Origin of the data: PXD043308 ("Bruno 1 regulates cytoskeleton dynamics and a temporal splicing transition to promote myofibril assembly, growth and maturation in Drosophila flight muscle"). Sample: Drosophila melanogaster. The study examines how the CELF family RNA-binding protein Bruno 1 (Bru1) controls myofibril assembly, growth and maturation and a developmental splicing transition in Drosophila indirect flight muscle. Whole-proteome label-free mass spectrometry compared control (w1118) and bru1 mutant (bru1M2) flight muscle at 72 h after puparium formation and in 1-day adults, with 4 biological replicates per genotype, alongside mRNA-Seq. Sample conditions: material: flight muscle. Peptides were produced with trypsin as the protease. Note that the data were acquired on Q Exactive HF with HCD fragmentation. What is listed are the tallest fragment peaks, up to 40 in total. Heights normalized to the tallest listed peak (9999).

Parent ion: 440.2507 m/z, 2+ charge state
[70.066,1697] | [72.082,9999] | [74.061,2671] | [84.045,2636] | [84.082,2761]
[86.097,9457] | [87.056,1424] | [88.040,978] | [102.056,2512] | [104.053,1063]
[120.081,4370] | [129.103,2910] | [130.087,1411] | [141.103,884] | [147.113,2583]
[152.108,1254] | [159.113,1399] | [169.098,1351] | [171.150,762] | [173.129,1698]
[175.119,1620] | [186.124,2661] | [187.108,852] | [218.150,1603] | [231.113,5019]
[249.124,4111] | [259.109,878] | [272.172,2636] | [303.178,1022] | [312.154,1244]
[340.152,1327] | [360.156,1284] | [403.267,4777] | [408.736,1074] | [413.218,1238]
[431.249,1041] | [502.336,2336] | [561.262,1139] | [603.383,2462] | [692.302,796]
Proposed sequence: EFTVK(cam)AK - fairly high, 90%
Backbone bonds with an ion: 5 of 6
From protein: Glycerol-3-phosphate dehydrogenase (Gpo1, Q7K569)
Position in protein: 271-277
Species: Drosophila melanogaster
Neutral mass: 878.487 Da
Order not fixed by the main ion series: E1-F2
Labelled peaks: 72.082 V immonium | 74.061 T immonium | 84.045 E-H2O immonium | 84.082 K-NH3 immonium | 102.056 a1 | 120.081 F immonium | 129.103 y1-H2O | 130.087 y1-NH3 | 147.113 y1 | 218.150 y2 | 249.124 a2 | 259.109 b2-H2O | 360.156 b3-H2O | 403.267 y3 | 431.249 precursor-H2O++ | 502.336 y4 | 603.383 y5